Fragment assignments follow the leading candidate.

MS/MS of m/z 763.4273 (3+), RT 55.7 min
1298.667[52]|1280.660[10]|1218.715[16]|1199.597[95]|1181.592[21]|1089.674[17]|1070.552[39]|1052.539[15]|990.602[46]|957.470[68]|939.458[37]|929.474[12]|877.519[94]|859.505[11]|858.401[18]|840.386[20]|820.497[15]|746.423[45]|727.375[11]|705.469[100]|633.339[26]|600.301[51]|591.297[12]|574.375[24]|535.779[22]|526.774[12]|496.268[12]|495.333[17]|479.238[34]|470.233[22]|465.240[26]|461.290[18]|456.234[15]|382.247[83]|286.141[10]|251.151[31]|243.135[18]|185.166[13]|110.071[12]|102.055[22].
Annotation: a1 at 102.055 | imm H at 110.071 | internal-EL at 243.135 | internal-IH at 251.151 | internal-IGD at 286.141 | y3 at 382.247 | internal-PLIH at 461.290 | b8-H2O^2+ at 470.233 | b8^2+ at 479.238 | y4 at 495.333 | b9-H2O^2+ at 526.774 | b9^2+ at 535.779 | internal-PLIHL at 574.375 | b10-H2O^2+ at 591.297 | b10^2+ at 600.301 | y6 at 705.469 | y7 at 820.497 | b7-H2O at 840.386 | b7 at 858.401 | y8-H2O at 859.505 | y8 at 877.519 | a8 at 929.474 | b8-H2O at 939.458 | b8 at 957.470 | y9 at 990.602 | b9-H2O at 1052.539 | b9 at 1070.552 | y10 at 1089.674 | b10-H2O at 1181.592 | b10 at 1199.597 | y11 at 1218.715 | b11-H2O at 1280.660 | b11 at 1298.667
Candidate: ETELDRNVIEVIGDPLIHLL - 99%
Modifications: none
Formula: C102H170N26O33
Theoretical neutral mass: 2287.2424 Da
Precursor mass error: +7.7 ppm
Intensity explained: 88%
Bond coverage: 10 of 19
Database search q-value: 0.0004
Measured neutral mass: 2287.260 Da
Order not shown by the fragments: E1-N7, P15-L16, H18-L20

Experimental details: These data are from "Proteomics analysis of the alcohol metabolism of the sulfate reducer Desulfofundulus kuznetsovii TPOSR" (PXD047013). organism=Desulfofundulus sp. TPOSR. Protease for the digest: trypsin. MS/MS on Orbitrap Exploris 480, fragmentation by HCD.